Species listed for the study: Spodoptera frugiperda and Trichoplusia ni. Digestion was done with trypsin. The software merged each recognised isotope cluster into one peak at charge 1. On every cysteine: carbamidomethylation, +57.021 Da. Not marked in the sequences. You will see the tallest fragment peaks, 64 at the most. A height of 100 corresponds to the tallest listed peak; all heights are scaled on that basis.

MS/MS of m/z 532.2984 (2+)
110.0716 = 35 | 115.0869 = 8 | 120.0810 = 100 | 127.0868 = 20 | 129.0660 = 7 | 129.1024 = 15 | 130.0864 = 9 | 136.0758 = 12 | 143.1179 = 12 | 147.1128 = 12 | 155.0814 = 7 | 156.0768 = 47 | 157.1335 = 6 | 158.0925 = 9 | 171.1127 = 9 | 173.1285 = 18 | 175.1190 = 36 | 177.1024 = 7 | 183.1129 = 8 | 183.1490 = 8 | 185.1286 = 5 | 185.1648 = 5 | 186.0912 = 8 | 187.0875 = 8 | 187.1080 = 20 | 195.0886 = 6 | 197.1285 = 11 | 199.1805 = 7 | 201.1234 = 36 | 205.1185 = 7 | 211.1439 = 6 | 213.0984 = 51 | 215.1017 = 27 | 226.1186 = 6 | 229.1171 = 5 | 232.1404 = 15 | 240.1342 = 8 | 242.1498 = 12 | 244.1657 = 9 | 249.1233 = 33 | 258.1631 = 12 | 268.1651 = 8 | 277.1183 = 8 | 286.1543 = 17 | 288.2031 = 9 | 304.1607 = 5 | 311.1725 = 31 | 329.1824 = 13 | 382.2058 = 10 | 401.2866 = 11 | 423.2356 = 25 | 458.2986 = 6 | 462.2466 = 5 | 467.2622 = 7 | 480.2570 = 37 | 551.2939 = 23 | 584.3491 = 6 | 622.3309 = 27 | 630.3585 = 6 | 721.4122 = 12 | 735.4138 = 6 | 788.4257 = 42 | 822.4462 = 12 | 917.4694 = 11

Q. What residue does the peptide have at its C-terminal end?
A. Histidine, i.e. H.

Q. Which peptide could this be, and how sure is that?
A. GAISLAAGPLGH
ID confidence: 0.99
Alternative assignments: none

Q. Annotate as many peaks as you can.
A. y1 at 156.0768, y2 at 213.0984, y4 at 423.2356, y5 at 480.2570, y6 at 551.2939, y7 at 622.3309, y8 at 735.4138, y9 at 822.4462, b2 at 129.0660, b3 at 242.1498, b4 at 329.1824, y2-H2O at 195.0886, b4-H2O at 311.1725, int AGP at 226.1186, int GPL at 268.1651, immonium H at 110.0716

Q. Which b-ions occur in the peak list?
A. b2, b3 and b4.